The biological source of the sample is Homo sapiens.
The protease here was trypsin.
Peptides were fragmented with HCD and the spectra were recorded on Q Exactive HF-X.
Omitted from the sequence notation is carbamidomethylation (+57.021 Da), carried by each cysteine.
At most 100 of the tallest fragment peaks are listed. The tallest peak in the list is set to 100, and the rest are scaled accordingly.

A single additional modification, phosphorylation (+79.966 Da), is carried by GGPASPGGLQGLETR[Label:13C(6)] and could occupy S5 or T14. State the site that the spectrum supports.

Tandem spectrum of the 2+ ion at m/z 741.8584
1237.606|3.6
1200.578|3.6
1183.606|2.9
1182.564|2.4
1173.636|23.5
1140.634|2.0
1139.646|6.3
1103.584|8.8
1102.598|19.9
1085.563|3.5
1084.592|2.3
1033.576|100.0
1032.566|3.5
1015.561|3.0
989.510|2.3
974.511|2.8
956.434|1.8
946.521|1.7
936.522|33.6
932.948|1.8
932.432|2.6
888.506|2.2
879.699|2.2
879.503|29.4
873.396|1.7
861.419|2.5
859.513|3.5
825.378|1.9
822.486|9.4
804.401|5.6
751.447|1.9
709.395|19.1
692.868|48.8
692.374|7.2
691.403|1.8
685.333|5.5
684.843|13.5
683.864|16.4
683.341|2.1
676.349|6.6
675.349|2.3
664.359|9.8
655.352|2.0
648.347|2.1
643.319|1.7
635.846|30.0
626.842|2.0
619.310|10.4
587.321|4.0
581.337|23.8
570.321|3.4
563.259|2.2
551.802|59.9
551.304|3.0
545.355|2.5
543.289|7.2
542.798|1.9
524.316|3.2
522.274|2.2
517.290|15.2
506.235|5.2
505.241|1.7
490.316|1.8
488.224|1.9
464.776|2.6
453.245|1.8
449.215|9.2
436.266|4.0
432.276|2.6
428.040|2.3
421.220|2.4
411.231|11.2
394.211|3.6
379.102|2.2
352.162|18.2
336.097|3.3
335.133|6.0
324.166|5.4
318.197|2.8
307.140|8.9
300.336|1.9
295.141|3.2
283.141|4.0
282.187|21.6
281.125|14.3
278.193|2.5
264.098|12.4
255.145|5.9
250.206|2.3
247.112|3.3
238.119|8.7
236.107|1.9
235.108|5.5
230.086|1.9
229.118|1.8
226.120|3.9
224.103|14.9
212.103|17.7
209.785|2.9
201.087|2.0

Evidence: y8 at 879.503, y9 at 936.522 and y10 at 1033.576. Fits S5. Does not fit T14. S5 is the modified position, so the peptide reads GGPAS[Phospho]PGGLQGLETR[Label:13C(6)].

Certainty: 0.99
Assigned peaks:
mz,ion
212.103,b3
226.120,GPA internal
255.145,a4
282.187,y2
283.141,b4
336.097,PAS[Phospho] internal
352.162,b5-H3PO4
379.102,S[Phospho]PGG internal
411.231,y3
449.215,b6-H3PO4
453.245,PGGLQ internal
506.235,b7-H3PO4
517.290,y10^2
524.316,y4
551.802,y11-H3PO4^2
563.259,b8-H3PO4
581.337,y5
587.321,y12-H3PO4^2
635.846,y13-H3PO4^2
664.359,y14-H3PO4^2
676.349,b9-H3PO4
684.843,y13^2
692.374,y6-NH3
692.868,prec-H3PO4^2
709.395,y6
804.401,b10-H3PO4
822.486,y7
861.419,b11-H3PO4
879.503,y8
936.522,y9
974.511,b12-H3PO4
1015.561,y10-H2O
1033.576,y10
1102.598,y11-H3PO4
1173.636,y12-H3PO4
1182.564,y11-H2O
1200.578,y11